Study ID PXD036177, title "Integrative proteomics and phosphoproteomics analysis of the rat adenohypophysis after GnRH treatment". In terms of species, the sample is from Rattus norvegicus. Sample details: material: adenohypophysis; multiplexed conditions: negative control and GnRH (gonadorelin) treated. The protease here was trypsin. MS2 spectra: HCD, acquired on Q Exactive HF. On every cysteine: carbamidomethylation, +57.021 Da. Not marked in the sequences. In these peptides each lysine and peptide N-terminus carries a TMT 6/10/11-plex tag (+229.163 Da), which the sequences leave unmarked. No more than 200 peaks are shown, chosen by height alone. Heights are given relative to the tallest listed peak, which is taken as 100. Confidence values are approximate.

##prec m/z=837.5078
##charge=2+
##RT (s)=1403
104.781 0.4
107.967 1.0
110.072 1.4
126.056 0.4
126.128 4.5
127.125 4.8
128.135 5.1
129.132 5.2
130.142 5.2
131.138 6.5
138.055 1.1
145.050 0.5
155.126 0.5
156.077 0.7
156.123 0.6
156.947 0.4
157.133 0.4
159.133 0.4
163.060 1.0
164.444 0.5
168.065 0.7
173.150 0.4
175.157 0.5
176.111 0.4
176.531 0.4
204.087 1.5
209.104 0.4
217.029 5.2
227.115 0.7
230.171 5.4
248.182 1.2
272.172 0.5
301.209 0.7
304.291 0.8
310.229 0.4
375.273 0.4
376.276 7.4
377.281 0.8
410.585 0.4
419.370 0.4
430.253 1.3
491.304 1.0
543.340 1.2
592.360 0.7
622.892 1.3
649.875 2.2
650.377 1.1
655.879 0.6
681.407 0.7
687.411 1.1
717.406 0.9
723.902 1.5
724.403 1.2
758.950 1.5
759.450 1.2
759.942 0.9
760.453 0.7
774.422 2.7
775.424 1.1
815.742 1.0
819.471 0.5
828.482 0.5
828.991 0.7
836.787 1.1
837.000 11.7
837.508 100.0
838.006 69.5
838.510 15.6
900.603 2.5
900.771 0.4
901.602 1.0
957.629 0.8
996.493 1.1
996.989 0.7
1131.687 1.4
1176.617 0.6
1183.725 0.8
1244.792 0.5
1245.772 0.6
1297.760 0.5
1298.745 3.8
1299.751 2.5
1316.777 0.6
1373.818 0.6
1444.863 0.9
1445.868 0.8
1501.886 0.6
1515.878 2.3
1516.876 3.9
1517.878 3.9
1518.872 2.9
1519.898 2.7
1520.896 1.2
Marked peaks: 126.128 = reporter, 127.125 = reporter, 128.135 = reporter, 129.132 = reporter, 130.142 = reporter, 131.138 = reporter, 230.171 = tag ion, 301.209 = b1, 376.276 = y1, 377.281 = y1 isotope, 430.253 = b2, 491.304 = y2, 543.340 = b3, 592.360 = b7++, 622.892 = y7++, 649.875 = b8++, 650.377 = b8++ isotope, 687.411 = y8++, 717.406 = y4, 774.422 = y5, 775.424 = y5 isotope, 828.991 = p-NH3++, 837.508 = p++, 838.006 = p++ isotope, 838.510 = p++ 2nd isotope, 900.603 = b4, 901.602 = b4 isotope, 957.629 = b5, 1131.687 = y6, 1183.725 = b7, 1244.792 = y7, 1298.745 = b8, 1299.751 = b8 isotope, 1373.818 = y8
Best hit: AEIKGPEDK (high, 99%)
Elemental formula: C66[13C]12H131N14[15N]3O22
Monoisotopic mass: 1672.9968 Da
Share of listed intensity explained: 79%
Cleavages seen: 7 of 8
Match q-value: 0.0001
Observed mass: 1673.001 Da